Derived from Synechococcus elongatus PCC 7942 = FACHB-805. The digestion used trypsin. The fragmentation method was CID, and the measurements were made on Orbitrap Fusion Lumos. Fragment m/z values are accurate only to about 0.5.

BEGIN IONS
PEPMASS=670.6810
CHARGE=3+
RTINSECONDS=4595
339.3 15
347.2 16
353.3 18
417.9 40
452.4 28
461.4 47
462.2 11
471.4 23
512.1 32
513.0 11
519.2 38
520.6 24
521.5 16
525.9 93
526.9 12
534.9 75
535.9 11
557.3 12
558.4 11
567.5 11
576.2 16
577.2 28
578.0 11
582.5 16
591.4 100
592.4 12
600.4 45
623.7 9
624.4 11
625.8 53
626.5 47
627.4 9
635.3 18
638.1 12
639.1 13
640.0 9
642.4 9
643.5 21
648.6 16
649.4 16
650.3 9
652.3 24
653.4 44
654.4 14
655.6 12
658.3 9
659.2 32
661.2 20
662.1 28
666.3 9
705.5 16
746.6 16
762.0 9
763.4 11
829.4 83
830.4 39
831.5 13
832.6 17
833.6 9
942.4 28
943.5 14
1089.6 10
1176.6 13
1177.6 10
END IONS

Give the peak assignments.
mz,ion
347.2,y3 +TAR
519.2,y5 +GD
666.3,y6 +F
829.4,y7 +Y
942.4,y8 +L
1089.6,y9 +F
1176.6,y10 +S
653.4,y11 2+ +E
471.4,b2 +(tmt)-QL
705.5,b4 +PH
353.3,b4 2+
417.9,b5 2+ +E
461.4,b6 2+ +S
534.9,b7 2+ +F
591.4,b8 2+ +L
746.6,b10 2+ +YF
832.6,b12 2+ +GD
525.9,b7-H2O 2+
830.4,y7 isotope
943.5,y8 isotope
1177.6,y10 isotope

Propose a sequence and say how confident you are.
(tmt)-QLPHESFLYFGDTAR
Estimated confidence: 0.99

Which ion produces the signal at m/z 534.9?
The ion b7 2+ accounts for m/z 534.9: the first 7 residues (QLPHESF), charge 2+.

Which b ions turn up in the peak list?
b2, b4, b5, b6, b7, b8, b10 and b12.

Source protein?
Glutamate racemase (murI, Q31KM8), residues 35 to 49.